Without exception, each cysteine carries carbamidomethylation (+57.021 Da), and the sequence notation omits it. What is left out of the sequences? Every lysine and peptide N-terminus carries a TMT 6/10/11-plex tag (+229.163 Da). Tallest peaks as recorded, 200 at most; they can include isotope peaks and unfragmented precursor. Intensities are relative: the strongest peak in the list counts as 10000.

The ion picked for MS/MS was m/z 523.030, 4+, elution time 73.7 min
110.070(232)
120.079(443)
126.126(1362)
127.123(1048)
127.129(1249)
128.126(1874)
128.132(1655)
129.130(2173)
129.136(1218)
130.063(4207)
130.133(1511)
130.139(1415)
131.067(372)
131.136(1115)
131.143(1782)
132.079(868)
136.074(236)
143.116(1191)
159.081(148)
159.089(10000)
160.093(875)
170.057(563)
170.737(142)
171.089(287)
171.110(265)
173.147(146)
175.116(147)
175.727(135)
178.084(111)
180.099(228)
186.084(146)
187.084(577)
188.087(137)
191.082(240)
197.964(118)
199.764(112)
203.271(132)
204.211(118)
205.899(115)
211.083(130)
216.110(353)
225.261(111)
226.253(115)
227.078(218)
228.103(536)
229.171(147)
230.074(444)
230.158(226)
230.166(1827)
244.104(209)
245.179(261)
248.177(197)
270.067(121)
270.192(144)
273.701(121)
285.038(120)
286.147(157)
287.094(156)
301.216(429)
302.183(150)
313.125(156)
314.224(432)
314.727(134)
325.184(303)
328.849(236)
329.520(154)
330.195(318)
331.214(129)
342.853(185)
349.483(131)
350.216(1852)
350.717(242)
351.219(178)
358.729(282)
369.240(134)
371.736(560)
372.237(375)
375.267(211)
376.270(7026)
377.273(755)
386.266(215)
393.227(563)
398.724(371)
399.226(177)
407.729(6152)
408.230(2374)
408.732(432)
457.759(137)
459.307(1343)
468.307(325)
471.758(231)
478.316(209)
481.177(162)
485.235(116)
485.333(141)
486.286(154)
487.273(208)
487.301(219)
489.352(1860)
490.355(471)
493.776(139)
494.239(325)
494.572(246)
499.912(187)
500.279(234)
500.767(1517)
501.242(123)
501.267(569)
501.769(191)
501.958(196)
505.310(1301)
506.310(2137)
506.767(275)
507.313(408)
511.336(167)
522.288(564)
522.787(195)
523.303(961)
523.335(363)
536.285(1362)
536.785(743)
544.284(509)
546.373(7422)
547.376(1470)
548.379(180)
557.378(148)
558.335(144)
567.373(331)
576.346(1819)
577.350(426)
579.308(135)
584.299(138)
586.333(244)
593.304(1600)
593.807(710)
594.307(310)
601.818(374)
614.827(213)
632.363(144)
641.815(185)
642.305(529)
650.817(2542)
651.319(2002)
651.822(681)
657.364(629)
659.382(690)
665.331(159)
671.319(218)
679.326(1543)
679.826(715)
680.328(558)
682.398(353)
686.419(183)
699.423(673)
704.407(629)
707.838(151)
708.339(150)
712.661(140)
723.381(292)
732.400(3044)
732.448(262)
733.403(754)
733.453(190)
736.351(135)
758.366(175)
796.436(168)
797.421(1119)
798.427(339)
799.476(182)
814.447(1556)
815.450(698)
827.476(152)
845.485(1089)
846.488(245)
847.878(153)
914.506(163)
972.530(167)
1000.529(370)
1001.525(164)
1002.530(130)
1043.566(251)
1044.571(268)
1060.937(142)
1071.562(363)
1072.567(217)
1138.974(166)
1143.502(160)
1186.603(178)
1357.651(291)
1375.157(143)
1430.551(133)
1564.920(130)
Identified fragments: 159.089 = imm(W), 546.373 = y3, 376.270 = y1, 407.729 = b5^2, 650.817 = b9^2, 408.230 = b5^2 iso1, 129.130 = tag reporter, 651.319 = b9^2 iso1, 128.126 = tag reporter, 489.352 = y2, 350.216 = b4^2, 230.166 = intact tag, 131.143 = tag reporter, 128.132 = tag reporter, 593.304 = b8^2, 814.447 = b5, 679.326 = b10^2, 500.767 = b6^2, 130.133 = tag reporter, 547.376 = y3 iso1, 130.139 = tag reporter, 126.126 = tag reporter, 536.285 = b7^2, 127.129 = tag reporter, 129.136 = tag reporter, 143.116 = internal GL-CO, 797.421 = b5-NH3, 131.136 = tag reporter, 127.123 = tag reporter, 160.093 = imm(W) iso1, 377.273 = y1 iso1, 536.785 = b7^2 iso1, 679.826 = b10^2 iso1, 593.807 = b8^2 iso1, 815.450 = b5 iso1, 651.822 = b9^2 iso2, 699.423 = b4, 501.267 = b6^2 iso1, 680.328 = b10^2 iso2, 642.305 = b9-NH3^2, 490.355 = y2 iso1, 230.074 = internal ND, 408.732 = b5^2 iso2, 398.724 = b5-H2O^2, 1000.529 = b6, 1071.562 = b7, 682.398 = b4-NH3, 216.110 = internal GW-CO, 798.427 = b5-NH3 iso1, 567.373 = b3-NH3, 468.307 = b2-NH3, 594.307 = b8^2 iso2, 1357.651 = b10, 1044.571 = a7 iso1, 171.110 = internal GL, 732.448 = y4, 245.179 = y2^2, 1043.566 = a7, 350.717 = b4^2 iso1, 1072.567 = b7 iso1, 386.266 = b1, 244.104 = internal GW, 501.769 = b6^2 iso2, 733.453 = y4 iso1, 641.815 = b9-H2O^2, 548.379 = y3 iso2, 351.219 = b4^2 iso2, 399.226 = b5-H2O^2 iso1, 796.436 = b5-H2O, 972.530 = a6, 1001.525 = b6 iso1, 287.094 = internal NDG, 186.084 = internal AN, 485.333 = b2, 584.299 = b8-H2O^2, 1002.530 = b6 iso2
Putative IDs:
#1 RVVDDWANDGWGLK (confident)
Bonds covered: 12 of 13 | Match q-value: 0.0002 | Protein: Calnexin (Canx, P35564) | Taxon: Mus musculus

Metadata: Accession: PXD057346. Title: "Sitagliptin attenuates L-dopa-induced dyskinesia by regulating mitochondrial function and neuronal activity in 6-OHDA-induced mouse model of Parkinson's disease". Organism: Mus musculus. Conditions of this sample: run type: fraction series; material: striatum; mixed conditions: vehicle + L-dopa and sitagliptin + L-dopa; fraction: fraction 05. Peptides were generated by digestion with trypsin. The spectra come from Orbitrap Exploris 240, and fragmentation was by HCD.